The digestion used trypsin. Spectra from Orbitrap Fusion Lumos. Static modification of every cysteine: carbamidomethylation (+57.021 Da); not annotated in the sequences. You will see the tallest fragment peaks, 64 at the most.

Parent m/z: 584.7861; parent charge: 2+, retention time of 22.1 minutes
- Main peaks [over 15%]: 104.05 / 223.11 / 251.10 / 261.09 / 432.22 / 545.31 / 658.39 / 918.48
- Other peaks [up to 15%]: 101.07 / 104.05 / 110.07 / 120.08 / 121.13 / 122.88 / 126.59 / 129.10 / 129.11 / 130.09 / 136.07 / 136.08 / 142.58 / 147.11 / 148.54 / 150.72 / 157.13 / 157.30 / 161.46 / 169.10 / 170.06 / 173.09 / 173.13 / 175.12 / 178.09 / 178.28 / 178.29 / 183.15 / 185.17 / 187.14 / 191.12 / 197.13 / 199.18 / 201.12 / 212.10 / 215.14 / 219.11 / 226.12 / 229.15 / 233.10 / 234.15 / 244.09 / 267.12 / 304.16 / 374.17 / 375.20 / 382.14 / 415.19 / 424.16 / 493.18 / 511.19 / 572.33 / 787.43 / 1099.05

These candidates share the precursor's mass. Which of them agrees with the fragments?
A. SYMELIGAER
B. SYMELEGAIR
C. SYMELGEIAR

Answer A: SYMELIGAER. Count the b and y ions that match: 11 for A, 8 for B and 8 for C.

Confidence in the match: very strong
Matched peaks:
ion	m/z
imm(M)	104.05
imm(Y)	136.08
y1	175.12
a2	223.11
b2-H2O	233.10
b2	251.10
ME internal	261.09
y2	304.16
MEL internal	374.17
y3	375.20
b3	382.14
y4-NH3	415.19
YME internal	424.16
y4	432.22
b4-H2O	493.18
b4	511.19
y5	545.31
y6	658.39
y7	787.43
y8	918.48